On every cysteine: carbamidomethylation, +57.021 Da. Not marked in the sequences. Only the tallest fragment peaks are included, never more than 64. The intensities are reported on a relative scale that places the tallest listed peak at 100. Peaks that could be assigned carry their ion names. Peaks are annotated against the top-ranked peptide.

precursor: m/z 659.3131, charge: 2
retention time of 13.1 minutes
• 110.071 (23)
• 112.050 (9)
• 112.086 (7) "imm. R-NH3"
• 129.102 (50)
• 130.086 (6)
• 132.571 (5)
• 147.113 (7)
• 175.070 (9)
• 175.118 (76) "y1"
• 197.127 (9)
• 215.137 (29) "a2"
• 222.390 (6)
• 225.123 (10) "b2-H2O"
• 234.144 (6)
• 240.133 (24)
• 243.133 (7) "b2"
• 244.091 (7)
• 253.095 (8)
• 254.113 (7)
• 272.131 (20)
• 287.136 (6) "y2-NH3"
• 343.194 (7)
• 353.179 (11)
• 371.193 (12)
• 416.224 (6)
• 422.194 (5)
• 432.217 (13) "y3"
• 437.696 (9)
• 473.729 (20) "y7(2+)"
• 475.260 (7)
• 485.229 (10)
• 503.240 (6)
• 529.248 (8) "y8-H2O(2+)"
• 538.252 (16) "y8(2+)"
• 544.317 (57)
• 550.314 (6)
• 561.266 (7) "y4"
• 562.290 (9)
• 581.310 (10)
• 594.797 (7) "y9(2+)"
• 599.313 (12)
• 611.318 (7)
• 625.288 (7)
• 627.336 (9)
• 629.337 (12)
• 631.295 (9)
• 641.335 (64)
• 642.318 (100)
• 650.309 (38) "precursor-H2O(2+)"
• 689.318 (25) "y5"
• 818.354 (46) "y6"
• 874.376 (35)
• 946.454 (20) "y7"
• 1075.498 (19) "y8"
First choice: ELEKEQEQER - 99%
Error: -7.0 ppm | Explained intensity: 37% | Bond coverage: 8 of 9 | Source protein: Protein PRRC2C (PRRC2C, Q9Y520) | Measured neutral mass: 1316.612 Da

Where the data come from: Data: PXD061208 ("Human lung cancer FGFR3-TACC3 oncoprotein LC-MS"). This one is from Homo sapiens. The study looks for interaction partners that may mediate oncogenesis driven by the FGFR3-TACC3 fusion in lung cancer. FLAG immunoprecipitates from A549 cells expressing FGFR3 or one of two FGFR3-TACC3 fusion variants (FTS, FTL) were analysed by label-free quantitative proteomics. Sample conditions: strain: A549; material: cell lysate immunoprecipitate; extract: anti-FLAG immunoprecipitation. The peptides result from digestion with trypsin. Spectra were acquired by HCD fragmentation; the instrument was Orbitrap Exploris 480.